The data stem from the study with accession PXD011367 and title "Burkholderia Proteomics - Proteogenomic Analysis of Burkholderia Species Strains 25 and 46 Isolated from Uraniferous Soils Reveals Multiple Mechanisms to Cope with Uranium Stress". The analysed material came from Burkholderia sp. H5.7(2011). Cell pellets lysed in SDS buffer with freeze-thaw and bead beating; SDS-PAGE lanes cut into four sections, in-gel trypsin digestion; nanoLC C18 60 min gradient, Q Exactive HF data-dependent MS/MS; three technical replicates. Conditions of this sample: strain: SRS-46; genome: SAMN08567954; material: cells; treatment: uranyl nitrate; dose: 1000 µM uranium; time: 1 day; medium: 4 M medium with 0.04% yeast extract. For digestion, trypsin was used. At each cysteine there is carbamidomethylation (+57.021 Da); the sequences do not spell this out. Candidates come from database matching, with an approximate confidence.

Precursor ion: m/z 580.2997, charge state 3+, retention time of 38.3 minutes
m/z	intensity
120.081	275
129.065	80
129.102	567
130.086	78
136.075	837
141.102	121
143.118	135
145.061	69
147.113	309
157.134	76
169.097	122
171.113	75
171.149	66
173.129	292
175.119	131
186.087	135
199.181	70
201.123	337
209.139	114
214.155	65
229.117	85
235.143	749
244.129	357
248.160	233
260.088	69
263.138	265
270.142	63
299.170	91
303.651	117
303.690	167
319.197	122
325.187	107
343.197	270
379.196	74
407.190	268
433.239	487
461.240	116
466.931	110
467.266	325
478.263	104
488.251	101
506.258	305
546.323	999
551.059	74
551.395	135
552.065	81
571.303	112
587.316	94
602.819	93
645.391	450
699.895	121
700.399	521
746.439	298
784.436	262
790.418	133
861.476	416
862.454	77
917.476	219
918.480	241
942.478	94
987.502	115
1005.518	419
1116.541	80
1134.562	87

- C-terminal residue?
  That is lysine (K).

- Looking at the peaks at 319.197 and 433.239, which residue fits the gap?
  They sit 114.042 apart, and that matches asparagine (N) (residue mass 114.043).

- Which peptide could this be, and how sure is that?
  {"VYSGVVESGDTVLNATK": "confident, 99%"}

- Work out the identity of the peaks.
  546.323 (y5), 136.075 (Imm-Y), 235.143 (a2), 129.102 (y1-H2O), 433.239 (y4), 645.391 (y6), 1005.518 (y10), 244.129 (int. SGV), 201.123 (int. TV), 147.113 (y1), 506.258 (b5), 746.439 (y7), 173.129 (int. TV-CO), 343.197 (int. SGVV), 407.190 (b4), 263.138 (b2), 918.480 (y9), 248.160 (y2), 186.087 (int. NA), 319.197 (y3), 987.502 (y10-H2O), 478.263 (a5), 488.251 (b5-H2O), 587.316 (b6-H2O), 299.170 (int. LNA), 1134.562 (y11), 229.117 (int. VE), 1116.541 (y11-H2O), 130.086 (y1-NH3), 379.196 (a4), 145.061 (int. SG), 260.088 (int. SGD)

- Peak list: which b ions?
  b2, b4 and b5.

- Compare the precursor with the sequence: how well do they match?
  The m/z calculates to 580.3001, so the error is -0.7 ppm.